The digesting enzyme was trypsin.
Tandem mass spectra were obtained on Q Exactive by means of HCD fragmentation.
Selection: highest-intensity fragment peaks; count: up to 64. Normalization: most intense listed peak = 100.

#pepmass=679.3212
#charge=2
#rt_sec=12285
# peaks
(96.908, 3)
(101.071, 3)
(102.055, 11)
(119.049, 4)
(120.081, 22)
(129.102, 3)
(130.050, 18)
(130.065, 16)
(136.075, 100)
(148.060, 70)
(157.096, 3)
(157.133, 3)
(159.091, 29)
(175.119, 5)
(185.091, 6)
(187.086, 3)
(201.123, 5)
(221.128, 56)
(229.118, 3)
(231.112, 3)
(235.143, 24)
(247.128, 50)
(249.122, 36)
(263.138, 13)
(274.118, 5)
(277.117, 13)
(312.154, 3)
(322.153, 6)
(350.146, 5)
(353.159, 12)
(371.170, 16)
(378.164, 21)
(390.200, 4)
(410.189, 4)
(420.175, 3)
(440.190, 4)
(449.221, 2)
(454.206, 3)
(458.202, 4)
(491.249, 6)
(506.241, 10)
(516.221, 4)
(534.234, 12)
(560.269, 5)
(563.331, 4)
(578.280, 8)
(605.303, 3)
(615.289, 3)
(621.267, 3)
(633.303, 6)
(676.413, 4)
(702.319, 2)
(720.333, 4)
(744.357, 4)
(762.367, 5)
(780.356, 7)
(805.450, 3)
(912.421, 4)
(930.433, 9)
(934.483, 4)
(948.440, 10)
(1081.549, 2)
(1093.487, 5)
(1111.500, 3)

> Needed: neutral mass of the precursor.
Mass (neutral) 1356.628 Da, computed as (m/z − 1.00728) × 2.

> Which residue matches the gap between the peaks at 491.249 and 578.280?
Difference 87.031, in line with serine (S) (residue mass 87.032).

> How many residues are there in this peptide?
The peptide is 11 residues long.

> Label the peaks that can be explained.
136.075 is imm Y; 148.060 is y1; 221.128 is a2; 247.128 is y2; 249.122 is b2; 159.091 is imm W; 235.143 is internal YV-28; 120.081 is imm F; 378.164 is b3; 130.050 is y1-18; 371.170 is internal PSW; 263.138 is internal YV; 277.117 is internal FE; 534.234 is internal PSWY; 353.159 is internal PSW-18; 102.055 is imm E; 948.440 is b8; 930.433 is b8-18; 578.280 is b5; 780.356 is y6; 491.249 is b4; 633.303 is internal PSWYV; 185.091 is internal SP; 322.153 is internal WY-28; 560.269 is b5-18; 1093.487 is b9-18; 762.367 is b7; 350.146 is internal WY; 274.118 is internal SW; 201.123 is internal LS; 390.200 is internal FEL; 458.202 is internal SPSW; 410.189 is y3; 744.357 is b7-18; 1111.500 is b9; 231.112 is b2-18; 157.096 is internal SP-28; 229.118 is y2-18

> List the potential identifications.
TFELSPSWYVE (prob. 0.99)